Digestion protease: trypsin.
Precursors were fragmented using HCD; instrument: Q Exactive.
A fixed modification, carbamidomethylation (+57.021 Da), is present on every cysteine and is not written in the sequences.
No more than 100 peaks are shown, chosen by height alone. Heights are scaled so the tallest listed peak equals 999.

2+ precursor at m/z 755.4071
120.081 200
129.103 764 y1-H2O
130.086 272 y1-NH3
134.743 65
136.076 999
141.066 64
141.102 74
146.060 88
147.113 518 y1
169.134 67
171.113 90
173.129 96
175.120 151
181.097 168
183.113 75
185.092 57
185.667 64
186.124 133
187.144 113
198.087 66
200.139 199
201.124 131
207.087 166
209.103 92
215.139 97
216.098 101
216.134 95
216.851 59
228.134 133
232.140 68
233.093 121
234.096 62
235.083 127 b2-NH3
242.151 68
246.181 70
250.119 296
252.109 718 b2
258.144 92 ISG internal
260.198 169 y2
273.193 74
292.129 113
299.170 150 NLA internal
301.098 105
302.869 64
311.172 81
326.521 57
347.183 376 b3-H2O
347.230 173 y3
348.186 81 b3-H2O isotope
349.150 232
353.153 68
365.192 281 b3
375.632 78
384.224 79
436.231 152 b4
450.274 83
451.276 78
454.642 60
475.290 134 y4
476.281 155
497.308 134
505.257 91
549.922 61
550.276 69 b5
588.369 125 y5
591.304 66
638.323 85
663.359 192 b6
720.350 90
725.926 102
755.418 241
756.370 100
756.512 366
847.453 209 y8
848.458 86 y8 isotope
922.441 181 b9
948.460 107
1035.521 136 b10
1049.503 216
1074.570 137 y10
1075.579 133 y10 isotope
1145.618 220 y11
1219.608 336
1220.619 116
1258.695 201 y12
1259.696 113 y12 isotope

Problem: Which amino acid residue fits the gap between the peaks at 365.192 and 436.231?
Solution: The residue mass of alanine (A) is 71.037, which matches the gap of 71.039.

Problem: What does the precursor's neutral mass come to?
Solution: With 1.00728 as the proton mass, (m/z − 1.00728) × 2 = 1508.800 Da.

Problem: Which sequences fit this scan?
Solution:
* HNLANISGDIQSIK (0.99)